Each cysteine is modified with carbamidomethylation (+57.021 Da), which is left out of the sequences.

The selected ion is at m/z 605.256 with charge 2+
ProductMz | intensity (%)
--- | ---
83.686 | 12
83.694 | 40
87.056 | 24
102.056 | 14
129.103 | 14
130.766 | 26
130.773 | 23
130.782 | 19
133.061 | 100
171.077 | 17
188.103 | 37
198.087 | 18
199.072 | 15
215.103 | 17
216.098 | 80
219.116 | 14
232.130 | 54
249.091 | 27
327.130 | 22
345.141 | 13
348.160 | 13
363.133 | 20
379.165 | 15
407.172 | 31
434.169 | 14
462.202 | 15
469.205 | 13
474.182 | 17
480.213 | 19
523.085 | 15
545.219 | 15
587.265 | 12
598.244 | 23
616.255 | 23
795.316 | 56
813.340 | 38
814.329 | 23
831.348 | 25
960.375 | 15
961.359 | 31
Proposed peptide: NTEEAANTM[+15.9949]VN
Posterior probability: 0.99
Chemical formula: C46H76N14O22S | Monoisotopic mass: 1208.4979 Da | Intensity explained: 71% | From protein: Polypyrimidine tract-binding protein 1 (PTBP1, P26599) | Organism: Homo sapiens
Ion assignments: 133.061 y(1); 232.130 y(2); 379.165 y(3); 480.213 y(4); 216.098 b(2); 345.141 b(3); 474.182 b(4); 545.219 b(5); 616.255 b(6); 831.348 b(8); 215.103 y(2)-NH3; 462.202 y(4)-H2O; 198.087 b(2)-H2O; 199.072 b(2)-NH3; 327.130 b(3)-H2O; 598.244 b(6)-H2O; 813.340 b(8)-H2O; 814.329 b(8)-NH3; 960.375 b(9)-H2O; 961.359 b(9)-NH3; 87.056 a(1); 188.103 a(2); 249.091 internal TM[+15.9949]; 348.160 internal TM[+15.9949]V; 363.133 internal NTM[+15.9949]; 434.169 internal ANTM[+15.9949]; 102.056 immonium E

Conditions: The sample derives from Homo sapiens. There was no protease digestion in this experiment. Note that the instrument was Q Exactive HF.